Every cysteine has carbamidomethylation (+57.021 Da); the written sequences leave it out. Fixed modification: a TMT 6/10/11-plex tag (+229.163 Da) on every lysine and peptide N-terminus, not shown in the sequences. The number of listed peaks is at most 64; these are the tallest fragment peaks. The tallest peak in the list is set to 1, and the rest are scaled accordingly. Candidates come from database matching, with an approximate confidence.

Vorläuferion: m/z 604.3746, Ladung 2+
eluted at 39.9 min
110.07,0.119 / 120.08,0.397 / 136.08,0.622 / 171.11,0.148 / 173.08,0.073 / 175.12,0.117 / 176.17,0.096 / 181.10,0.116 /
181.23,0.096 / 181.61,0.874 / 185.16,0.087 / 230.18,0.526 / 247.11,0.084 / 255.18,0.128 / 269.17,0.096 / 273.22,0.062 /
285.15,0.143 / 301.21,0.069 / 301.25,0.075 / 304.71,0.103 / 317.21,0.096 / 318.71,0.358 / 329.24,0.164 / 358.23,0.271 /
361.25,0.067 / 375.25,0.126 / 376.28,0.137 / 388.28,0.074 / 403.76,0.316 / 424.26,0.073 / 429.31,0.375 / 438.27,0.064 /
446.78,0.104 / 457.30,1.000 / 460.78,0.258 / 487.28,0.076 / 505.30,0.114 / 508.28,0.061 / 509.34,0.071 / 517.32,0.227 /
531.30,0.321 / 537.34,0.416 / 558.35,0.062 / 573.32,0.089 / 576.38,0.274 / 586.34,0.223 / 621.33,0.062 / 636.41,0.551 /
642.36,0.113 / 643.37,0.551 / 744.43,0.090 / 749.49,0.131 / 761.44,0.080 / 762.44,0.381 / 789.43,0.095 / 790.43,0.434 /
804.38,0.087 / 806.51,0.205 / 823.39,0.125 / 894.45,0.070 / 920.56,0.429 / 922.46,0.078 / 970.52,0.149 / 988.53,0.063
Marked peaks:
b2 +HG: 424.26
b3 +I: 537.34
b4 +V: 636.41
b5 +L: 749.49
b5++: 375.25
b6 +G: 806.51
b6++: 403.76
b7 +N: 920.56
b7++: 460.78
b8++ +L: 517.32
b9-NH3++: 558.35
a3: 509.34
internal LGN: 285.15
imm. H: 110.07
Putative peptide: HGIVLGNLVG (near certain, 99%)
Molecular formula: C52[13C]4H95N14[15N]O14
Error: +4.9 ppm
Bond coverage: 7 of 9
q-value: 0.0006
Neutral mass: 1206.735 Da
Residues whose order the peaks leave open: H1-G2, V9-G10

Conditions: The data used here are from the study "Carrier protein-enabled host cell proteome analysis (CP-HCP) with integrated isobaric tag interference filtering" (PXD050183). The sample was taken from Escherichia coli. Sample conditions: strain: DH5-alpha; material: cell lysate digest; medium: LB broth. Cleaved with trypsin. Fragmentation was carried out by HCD, with Orbitrap Fusion as the instrument.